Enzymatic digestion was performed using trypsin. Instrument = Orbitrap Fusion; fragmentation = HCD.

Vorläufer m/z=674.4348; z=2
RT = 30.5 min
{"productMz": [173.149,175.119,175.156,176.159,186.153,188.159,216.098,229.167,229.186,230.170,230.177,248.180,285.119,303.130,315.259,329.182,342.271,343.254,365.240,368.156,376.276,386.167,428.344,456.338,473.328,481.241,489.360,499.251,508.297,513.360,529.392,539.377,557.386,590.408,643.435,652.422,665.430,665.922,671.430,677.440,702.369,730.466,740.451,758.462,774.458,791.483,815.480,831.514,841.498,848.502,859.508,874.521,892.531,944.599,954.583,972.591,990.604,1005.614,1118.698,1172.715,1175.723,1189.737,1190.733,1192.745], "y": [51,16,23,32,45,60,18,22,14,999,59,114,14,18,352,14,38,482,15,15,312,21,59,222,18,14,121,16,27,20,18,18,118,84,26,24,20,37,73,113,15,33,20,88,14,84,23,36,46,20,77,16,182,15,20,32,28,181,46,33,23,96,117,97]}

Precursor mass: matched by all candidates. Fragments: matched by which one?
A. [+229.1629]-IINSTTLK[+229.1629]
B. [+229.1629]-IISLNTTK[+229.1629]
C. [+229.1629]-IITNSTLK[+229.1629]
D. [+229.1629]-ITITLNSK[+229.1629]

Option C. Series b and y, matched ions: 10 for A, 6 for B, 14 for C and 6 for D.

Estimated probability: 99%
Fragment matches: 216.098 int TN; 230.170 intact tag; 285.119 int TNS-H2O; 303.130 int TNS; 315.259 a1; 329.182 int ITN; 343.254 b1; 376.276 y1; 428.344 a2; 456.338 b2; 489.360 y2; 529.392 a3; 539.377 b3-H2O; 557.386 b3; 590.408 y3; 643.435 a4; 665.430 precursor-H2O++; 665.922 precursor-NH3++; 671.430 b4; 677.440 y4; 730.466 a5; 740.451 b5-H2O; 758.462 b5; 774.458 y5-NH3; 791.483 y5; 831.514 a6; 841.498 b6-H2O; 859.508 b6; 874.521 y6-H2O; 892.531 y6; 944.599 a7; 954.583 b7-H2O; 972.591 b7; 1005.614 y7